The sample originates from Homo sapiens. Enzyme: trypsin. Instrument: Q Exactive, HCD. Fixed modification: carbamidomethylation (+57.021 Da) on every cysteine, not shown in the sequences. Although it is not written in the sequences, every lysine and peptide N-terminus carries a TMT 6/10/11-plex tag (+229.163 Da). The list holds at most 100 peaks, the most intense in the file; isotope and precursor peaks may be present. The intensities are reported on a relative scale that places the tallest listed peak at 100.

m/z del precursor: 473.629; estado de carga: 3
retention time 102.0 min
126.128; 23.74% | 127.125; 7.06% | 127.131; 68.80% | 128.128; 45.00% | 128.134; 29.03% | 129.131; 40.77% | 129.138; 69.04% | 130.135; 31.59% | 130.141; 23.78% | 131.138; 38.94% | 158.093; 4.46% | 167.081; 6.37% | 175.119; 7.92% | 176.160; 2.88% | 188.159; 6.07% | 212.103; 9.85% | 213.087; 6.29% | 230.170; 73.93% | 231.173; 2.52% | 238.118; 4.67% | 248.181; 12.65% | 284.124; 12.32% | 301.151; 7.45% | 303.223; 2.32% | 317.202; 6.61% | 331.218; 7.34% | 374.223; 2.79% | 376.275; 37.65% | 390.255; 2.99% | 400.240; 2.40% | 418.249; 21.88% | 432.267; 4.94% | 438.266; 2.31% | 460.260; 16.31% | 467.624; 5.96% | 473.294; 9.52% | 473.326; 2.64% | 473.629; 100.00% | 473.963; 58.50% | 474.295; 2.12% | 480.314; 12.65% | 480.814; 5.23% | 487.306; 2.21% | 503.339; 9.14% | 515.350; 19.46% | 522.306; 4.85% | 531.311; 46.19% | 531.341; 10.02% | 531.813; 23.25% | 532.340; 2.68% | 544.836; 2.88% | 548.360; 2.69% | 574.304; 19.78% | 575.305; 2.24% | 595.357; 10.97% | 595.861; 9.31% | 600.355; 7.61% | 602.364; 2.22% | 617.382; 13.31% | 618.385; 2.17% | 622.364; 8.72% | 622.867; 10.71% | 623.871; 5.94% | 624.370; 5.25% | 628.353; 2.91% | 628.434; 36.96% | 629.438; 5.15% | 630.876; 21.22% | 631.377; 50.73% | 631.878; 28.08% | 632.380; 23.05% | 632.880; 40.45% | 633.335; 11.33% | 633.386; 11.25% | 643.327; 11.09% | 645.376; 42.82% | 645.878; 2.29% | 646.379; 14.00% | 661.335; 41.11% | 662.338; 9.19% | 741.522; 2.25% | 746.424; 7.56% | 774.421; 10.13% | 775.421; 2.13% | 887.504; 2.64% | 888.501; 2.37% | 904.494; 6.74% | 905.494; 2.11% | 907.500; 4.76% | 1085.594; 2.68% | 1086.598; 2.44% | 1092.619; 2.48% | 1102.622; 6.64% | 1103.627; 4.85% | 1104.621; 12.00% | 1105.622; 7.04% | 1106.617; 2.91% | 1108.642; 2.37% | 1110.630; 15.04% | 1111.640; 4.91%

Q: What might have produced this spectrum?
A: TENSILRK
P(correct): 99%

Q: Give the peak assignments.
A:
376.275  y1
480.314  y6++
544.836  y7++
331.218  b1
460.260  b2
574.304  b3
661.335  b4
774.421  b5
887.504  b6
522.306  b7++
515.350  y2-NH3
628.434  y3-NH3
741.522  y4-NH3
643.327  b4-H2O
303.223  a1
432.267  a2
746.424  a5
467.624  p-H2O+++
473.629  p+++
230.170  tag ion
126.128  tag reporter
127.125  tag reporter
127.131  tag reporter
128.128  tag reporter
128.134  tag reporter
129.131  tag reporter
129.138  tag reporter
130.135  tag reporter
130.141  tag reporter
131.138  tag reporter
231.173  tag ion 13C
473.963  p+++ 13C
474.295  p+++ 13C2
480.814  y6++ 13C
575.305  b3 13C
629.438  y3-NH3 13C
662.338  b4 13C
775.421  b5 13C
888.501  b6 13C

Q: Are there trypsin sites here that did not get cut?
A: Yes, 1: after R7.

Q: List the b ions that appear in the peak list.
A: b1, b2, b3, b4, b5, b6 and b7.

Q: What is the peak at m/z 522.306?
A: The m/z 522.306 peak is b7++, meaning the first 7 residues (TENSILR), charge 2+.

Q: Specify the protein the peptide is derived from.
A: CTP synthase 2 (CTPS2, Q9NRF8), residues 459 to 466.